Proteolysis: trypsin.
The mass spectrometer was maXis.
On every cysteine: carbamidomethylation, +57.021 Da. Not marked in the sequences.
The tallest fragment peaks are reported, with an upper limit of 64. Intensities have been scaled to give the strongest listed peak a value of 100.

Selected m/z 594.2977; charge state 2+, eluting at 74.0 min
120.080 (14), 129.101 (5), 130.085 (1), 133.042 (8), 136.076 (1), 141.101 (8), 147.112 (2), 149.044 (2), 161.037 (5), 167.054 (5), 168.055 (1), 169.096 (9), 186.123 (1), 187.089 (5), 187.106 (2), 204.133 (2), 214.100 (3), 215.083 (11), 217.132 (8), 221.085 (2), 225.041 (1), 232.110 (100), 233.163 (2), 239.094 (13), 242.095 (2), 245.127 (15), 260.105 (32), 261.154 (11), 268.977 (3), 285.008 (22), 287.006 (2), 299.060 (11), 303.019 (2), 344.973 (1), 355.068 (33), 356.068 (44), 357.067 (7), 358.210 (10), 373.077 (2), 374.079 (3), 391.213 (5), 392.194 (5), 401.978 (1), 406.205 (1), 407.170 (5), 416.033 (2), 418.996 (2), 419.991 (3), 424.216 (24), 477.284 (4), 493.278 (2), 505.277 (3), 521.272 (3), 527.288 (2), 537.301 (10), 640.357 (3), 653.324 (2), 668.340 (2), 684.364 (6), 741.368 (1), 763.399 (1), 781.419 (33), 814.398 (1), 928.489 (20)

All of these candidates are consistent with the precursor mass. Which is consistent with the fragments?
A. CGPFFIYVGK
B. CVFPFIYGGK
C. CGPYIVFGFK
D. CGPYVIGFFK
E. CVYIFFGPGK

Choose B, CVFPFIYGGK. Count the b and y ions that match: 2 for A, 11 for B, 1 for C, 1 for D and 6 for E.

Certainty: 99%
What each peak is:
* 232.110 = a2
* 781.419 = y7
* 260.105 = b2
* 424.216 = y4
* 928.489 = y8
* 245.127 = internal-FP
* 120.080 = imm(F)
* 261.154 = y3
* 537.301 = y5
* 358.210 = internal-PFI
* 133.042 = a1
* 217.132 = internal-FP-CO
* 684.364 = y6
* 407.170 = b3
* 129.101 = y1-H2O
* 392.194 = internal-FPF
* 391.213 = y7²⁺
* 505.277 = internal-FPFI
* 521.272 = internal-PFIY
* 147.112 = y1
* 204.133 = y2
* 242.095 = b2-H2O
* 187.106 = y2-NH3
* 186.123 = y2-H2O
* 136.076 = imm(Y)
* 130.085 = y1-NH3
* 406.205 = y4-H2O